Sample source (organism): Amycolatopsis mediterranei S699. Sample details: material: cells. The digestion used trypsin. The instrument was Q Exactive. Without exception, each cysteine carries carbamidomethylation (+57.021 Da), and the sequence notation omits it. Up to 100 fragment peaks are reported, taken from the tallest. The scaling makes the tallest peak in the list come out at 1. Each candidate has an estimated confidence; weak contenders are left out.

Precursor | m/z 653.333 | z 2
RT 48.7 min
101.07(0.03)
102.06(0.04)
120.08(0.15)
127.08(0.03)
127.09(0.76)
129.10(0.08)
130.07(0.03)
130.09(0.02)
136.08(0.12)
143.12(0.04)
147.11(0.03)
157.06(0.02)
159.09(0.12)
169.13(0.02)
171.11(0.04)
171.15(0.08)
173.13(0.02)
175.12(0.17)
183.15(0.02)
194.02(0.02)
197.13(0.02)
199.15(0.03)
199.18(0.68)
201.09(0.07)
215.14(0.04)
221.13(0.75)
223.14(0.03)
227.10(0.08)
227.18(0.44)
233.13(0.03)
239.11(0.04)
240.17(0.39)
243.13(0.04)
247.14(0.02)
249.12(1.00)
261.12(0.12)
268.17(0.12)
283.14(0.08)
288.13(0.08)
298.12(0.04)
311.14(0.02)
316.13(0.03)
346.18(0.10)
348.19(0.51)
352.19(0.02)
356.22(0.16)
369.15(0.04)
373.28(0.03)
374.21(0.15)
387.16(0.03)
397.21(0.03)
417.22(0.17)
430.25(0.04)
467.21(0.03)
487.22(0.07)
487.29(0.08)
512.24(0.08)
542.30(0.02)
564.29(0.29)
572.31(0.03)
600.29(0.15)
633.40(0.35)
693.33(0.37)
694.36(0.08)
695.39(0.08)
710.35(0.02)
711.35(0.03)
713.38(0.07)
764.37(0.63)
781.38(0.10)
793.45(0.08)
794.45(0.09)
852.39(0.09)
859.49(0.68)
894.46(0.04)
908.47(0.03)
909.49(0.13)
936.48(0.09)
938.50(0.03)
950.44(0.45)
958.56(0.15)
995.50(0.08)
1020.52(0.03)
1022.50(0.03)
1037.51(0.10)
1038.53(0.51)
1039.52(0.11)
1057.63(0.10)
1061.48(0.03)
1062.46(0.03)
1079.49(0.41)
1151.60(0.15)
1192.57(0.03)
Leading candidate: LLEWAEFAGNR
Chance of being right: 99%
Molecular formula: C60H88N16O17
Intensity explained: 33%
Bonds covered: 9 of 10
Source protein: Guanylate kinase (gmk, A0A9R0U803)
Residues whose order the peaks leave open: G9-N10
Matched peaks:
175.12: y1+
346.18: y3+
417.22: y4+
564.29: y5+
693.33: y6+
764.37: y7+
950.44: y8+
1079.49: y9+
1192.57: y10+
227.18: b2+
356.22: b3+
542.30: b4+
467.21: y8-NH3++
1061.48: y9-H2O+
1062.46: y9-NH3+
199.18: a2+
369.15: EWA-H2O internal
387.16: EWA internal
102.06: E immonium
120.08: F immonium
159.09: W immonium
Probably mixed in: TFVVPEPYIIK/2 at m/z 653.38, with y1+ 147.11, b2+ 249.12, b3+ 348.19, y3+ 373.28, y5+ 633.40, y7+ 859.49, y8+ 958.56, y9+ 1057.63